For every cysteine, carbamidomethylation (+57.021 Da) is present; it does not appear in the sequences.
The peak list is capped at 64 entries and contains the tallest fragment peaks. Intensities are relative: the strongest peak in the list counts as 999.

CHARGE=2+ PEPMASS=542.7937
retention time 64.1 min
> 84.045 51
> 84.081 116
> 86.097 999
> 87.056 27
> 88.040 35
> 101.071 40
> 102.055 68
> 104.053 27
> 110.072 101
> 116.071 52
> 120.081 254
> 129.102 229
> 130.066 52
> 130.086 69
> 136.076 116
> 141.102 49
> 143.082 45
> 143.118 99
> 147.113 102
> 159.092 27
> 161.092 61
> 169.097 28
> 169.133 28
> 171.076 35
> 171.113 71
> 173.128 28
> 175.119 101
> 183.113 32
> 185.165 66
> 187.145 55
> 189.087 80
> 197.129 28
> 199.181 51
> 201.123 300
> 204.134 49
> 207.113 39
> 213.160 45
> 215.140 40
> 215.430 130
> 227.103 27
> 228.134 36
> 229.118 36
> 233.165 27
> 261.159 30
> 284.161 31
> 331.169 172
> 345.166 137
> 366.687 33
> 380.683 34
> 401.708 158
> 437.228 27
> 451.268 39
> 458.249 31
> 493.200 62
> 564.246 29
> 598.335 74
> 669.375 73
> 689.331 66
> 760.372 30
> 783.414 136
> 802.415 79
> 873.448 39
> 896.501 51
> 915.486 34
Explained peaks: immonium L/I (86.097), immonium F (120.081), y6 (783.414), immonium Y (136.076), y1 (175.119), b2 (189.087), y4 (598.335), y5 (669.375), a2 (161.092), y7 (896.501), y3 (451.268), b2-18 (171.076), b3-18 (284.161), immonium N (87.056)
Assignment: STLNAFLYR
ID confidence: 99%
Mods: none
Theoretical neutral mass: 1083.5713 Da
Precursor mass error: +1.4 ppm
Explained intensity: 39%
Bonds covered: 6 of 8
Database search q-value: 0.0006
Precursor neutral mass: 1083.573 Da

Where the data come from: enzyme=trypsin. Spectra were acquired by HCD fragmentation; the instrument was Q Exactive HF-X.